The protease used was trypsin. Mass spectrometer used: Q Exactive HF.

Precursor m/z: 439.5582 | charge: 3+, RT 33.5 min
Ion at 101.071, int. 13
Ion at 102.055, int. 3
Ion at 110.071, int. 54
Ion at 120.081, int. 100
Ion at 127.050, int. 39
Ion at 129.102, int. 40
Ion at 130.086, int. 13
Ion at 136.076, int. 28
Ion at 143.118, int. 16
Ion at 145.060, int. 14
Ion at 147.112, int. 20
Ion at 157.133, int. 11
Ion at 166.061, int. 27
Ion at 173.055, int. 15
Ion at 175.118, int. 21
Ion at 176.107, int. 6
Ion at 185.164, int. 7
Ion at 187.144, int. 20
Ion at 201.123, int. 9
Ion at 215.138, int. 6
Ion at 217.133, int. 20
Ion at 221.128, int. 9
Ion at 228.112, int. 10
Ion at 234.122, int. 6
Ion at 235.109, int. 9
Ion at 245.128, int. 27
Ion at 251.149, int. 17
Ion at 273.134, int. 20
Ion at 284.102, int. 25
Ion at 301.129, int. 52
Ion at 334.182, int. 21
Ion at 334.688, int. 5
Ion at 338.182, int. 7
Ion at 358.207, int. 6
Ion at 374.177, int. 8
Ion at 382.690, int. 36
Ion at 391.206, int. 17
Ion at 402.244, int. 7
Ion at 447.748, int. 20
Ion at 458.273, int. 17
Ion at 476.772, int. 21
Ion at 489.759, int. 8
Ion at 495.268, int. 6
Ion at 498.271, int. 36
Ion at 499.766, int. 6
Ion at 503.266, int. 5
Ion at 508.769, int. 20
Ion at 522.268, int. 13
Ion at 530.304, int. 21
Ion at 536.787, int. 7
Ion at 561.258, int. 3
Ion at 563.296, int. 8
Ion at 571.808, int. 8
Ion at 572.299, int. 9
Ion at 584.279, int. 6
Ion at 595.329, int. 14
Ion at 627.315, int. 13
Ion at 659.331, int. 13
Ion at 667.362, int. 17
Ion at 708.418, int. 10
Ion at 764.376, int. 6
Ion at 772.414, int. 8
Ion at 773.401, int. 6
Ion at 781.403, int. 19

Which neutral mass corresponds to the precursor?
Result 1315.653 Da; calc: (m/z − 1.00728) × 3.

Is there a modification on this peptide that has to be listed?
Yes. Mods: oxidation on M9.

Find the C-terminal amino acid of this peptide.
Residue: arginine (R).

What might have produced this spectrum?
YHPFLHSLM(ox)R [almost certain]

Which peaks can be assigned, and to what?
immonium H 110.071; immonium F 120.081; immonium Y 136.076; y1 175.118; b4^2+ 273.134; b2 301.129; internal LHS 338.182; y4-CH4SO 458.273; y8-CH4SO^2+ 476.772; internal HPFL 495.268; y8-H2O^2+ 499.766; y8^2+ 508.769; y4 522.268; y5-CH4SO 595.329; y5 659.331; y6-CH4SO 708.418; y6 772.414

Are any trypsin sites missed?
No, none.

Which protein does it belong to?
SHSP domain-containing protein (100120896, A0A7M7H0T4), residues 60 to 69.

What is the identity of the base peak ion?
m/z 120.081, ion immonium F, the immonium ion of phenylalanine.

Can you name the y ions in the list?
y1, y4, y5, y6 and y8.